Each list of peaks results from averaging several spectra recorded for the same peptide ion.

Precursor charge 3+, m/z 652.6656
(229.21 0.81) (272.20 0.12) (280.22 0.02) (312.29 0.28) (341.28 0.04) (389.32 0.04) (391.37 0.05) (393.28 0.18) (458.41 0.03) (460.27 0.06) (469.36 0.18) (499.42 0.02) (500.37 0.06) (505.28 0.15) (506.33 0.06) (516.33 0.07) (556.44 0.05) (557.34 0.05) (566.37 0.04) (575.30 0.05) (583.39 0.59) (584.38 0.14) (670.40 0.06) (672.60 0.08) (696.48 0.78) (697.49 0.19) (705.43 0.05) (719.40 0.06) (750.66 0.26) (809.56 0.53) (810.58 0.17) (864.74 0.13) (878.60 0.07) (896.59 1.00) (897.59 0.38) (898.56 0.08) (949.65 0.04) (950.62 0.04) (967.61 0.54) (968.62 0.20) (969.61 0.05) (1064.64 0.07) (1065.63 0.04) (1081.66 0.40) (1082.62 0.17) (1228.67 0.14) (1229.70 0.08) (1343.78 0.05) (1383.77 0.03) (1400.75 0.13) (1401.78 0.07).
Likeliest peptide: EVLDVGDFNASLLDGVHR, 99%
Assigned peaks: y2 (312.29) | y5 (583.39) | y6 (696.48) | y7 (809.56) | y8 (896.59) | y9 (967.61) | y10 (1081.66) | y11 (1228.67) | y12 (1343.78) | y12²⁺ (672.60) | y13 (1400.75) | y14²⁺ (750.66) | y16²⁺ (864.74) | b2 (229.21) | b5 (556.44) | y3-H2O (393.28) | y5-NH3 (566.37) | y8-H2O (878.60) | y9-H2O (949.65) | y10-NH3 (1064.64) | y13-NH3 (1383.77) | y5 13C (584.38) | y6 13C (697.49) | y7 13C (810.58) | y8 13C (897.59) | y9 13C (968.62) | y10-NH3 13C (1065.63) | y10 13C (1082.62) | y11 13C (1229.70) | y13 13C (1401.78)

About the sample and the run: The analysed material came from Zea mays. Method used for fragmentation: HCD. MS2 resolution: low (0.5 m/z tolerance).